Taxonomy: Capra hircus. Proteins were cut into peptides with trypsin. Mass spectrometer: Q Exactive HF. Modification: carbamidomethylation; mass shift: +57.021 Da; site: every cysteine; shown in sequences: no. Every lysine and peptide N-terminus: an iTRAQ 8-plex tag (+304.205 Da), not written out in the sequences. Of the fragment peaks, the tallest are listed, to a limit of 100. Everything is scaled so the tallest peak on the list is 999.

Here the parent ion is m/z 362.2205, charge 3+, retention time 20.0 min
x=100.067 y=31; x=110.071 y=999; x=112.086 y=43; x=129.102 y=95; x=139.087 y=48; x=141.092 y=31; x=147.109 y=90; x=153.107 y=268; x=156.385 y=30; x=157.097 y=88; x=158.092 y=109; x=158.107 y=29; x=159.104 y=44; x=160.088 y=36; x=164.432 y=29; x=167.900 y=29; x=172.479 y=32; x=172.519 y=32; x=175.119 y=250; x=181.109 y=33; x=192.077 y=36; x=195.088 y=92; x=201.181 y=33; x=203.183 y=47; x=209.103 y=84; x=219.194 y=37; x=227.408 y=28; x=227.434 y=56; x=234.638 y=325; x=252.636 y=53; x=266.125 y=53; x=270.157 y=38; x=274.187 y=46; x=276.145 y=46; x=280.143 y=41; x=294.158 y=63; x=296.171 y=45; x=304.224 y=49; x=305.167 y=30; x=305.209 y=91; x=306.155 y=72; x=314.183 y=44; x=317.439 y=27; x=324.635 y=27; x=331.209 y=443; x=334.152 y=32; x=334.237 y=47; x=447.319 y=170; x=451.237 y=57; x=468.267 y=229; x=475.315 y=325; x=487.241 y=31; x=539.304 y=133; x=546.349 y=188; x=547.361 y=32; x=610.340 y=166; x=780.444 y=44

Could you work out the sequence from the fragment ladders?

The neutral mass is 1083.640 Da for the 3+ precursor at m/z 362.2205.

The y ladder begins at 19.018 (water plus a proton) and is read from the C-terminus:
y1 175.119: +156.101 = R
y2 274.187: +99.068 = V
y3 331.209: +57.022 = G
y4 468.267: +137.058 = H
y5 539.304: +71.037 = A
y6 610.340: +71.036 = A
Gap between the last y ion and the whole peptide (MH+): 474.31 = a gap that fits A + V, or G + L/I, after taking off the terminal +304.21 (order open)

b series, N-terminal residue first, counted from a proton (1.007):
b2 475.315: +474.308 = a gap that fits A + V, or G + L/I, after taking off the terminal +304.21 (order open)
b3 546.349: +71.034 = A

From these steps alone: {474.308}AAHGVR.

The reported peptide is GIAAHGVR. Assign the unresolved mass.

474.308 Da is (itraq8)-GI, whose residues add up to 474.311.
Whole peptide: calculated 1083.646 Da, measured 1083.640.

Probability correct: 0.99
Identified fragments:
Imm-H 110.071
Imm-R-NH3 112.086
internal GV-CO 129.102
internal GV 157.097
y1-NH3 158.092
y1 175.119
internal AH-CO 181.109
internal HG 195.088
internal AH 209.103
y4 2+ 234.638
internal AHG 266.125
y5 2+ 270.157
y2 274.187
internal AAH 280.143
internal HGV 294.158
y3-NH3 314.183
y3 331.209
a1 334.237
a2 447.319
y4-NH3 451.237
y4 468.267
b2 475.315
y5 539.304
b3 546.349
y6 610.340